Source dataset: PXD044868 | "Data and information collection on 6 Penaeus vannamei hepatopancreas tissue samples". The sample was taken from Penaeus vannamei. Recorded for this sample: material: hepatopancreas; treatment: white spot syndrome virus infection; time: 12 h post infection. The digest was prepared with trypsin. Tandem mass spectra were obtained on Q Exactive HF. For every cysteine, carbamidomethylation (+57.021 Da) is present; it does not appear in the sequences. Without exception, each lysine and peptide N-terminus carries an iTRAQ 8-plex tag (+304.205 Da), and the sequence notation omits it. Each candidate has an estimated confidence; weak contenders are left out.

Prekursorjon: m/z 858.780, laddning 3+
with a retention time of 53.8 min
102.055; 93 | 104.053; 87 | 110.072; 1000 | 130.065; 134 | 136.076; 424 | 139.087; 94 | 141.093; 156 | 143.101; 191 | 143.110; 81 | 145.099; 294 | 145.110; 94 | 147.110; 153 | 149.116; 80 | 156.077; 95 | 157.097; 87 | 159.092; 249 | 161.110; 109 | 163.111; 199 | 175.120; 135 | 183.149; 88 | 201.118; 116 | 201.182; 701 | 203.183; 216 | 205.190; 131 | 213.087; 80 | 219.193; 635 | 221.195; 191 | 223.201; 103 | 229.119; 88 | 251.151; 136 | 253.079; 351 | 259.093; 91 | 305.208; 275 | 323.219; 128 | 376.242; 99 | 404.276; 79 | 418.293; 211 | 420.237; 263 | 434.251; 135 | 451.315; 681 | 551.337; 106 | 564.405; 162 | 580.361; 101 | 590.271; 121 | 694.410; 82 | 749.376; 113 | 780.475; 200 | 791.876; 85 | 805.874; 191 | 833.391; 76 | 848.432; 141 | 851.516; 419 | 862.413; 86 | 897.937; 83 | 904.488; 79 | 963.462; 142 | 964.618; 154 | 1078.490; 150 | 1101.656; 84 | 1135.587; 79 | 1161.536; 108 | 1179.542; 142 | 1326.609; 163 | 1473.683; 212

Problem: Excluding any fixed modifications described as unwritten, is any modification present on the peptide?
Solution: None to report.

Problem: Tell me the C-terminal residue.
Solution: Lysine [K].

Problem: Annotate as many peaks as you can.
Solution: 110.072: imm(H), 451.315: y1, 851.516: y5, 420.237: b1, 1473.683: b10, 780.475: y4, 805.874: b11^2+, 1326.609: b9, 564.405: y2, 1078.490: b7, 963.462: b6, 1179.542: b8, 848.432: b5, 749.376: b4, 1161.536: b8-H2O, 551.337: y7^2+, 102.055: imm(E), 862.413: b12^2+, 1101.656: y7, 897.937: b13^2+, 904.488: y13-H2O^2+

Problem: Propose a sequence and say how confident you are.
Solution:
  DNTNVDDTFFHLASELK: 99%

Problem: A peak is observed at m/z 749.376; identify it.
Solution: What appears at m/z 749.376 is b4, namely the first 4 residues (DNTN), charge 1+.